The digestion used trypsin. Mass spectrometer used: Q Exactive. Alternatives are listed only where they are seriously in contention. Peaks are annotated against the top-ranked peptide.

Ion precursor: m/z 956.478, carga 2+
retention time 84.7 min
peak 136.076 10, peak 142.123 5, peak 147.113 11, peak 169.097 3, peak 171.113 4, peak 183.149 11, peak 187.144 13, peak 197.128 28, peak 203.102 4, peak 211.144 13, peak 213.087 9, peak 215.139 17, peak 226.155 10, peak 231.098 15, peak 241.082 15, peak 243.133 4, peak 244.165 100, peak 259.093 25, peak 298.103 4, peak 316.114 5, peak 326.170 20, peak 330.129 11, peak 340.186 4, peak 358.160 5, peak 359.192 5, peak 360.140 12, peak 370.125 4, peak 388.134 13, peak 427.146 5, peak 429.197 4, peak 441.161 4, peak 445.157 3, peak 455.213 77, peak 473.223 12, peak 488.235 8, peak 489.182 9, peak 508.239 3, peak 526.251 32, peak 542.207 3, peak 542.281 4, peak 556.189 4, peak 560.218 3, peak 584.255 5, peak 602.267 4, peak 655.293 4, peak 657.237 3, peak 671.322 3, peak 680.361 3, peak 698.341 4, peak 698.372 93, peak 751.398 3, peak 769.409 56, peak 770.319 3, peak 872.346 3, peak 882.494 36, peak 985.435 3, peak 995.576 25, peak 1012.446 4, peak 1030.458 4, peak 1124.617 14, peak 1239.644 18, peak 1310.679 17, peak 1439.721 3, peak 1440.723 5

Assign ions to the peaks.
147.113: y1
169.097: internal AP
183.149: internal PI-CO
187.144: a2
197.128: b2-H2O
203.102: internal TE-CO
211.144: internal PI
213.087: internal DP
215.139: b2
226.155: y2-H2O
231.098: internal TE
241.082: internal EE-H2O
243.133: internal EL
244.165: y2
259.093: internal EE
298.103: internal EAD-H2O
316.114: internal EAD
326.170: b3-H2O
330.129: internal EEA
340.186: internal PIE
358.160: internal DEL
359.192: y3
360.140: internal TEE
370.125: internal EEE-H2O
388.134: internal EEE
429.197: internal ADEL
445.157: internal EEAD
455.213: b4-H2O
473.223: b4
488.235: y4
489.182: internal TEEE
584.255: b5-H2O
602.267: b5
655.293: b6-H2O
680.361: y6-H2O
698.372: y6
751.398: y7-H2O
769.409: y7
770.319: b7-H2O
882.494: y8
995.576: y9
1012.446: b9-H2O
1030.458: b9
1124.617: y10
1239.644: y11
1310.679: y12
1439.721: y13
1440.723: y13 iso1

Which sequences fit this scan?
LTEEEADELLAPIEDPK - 99%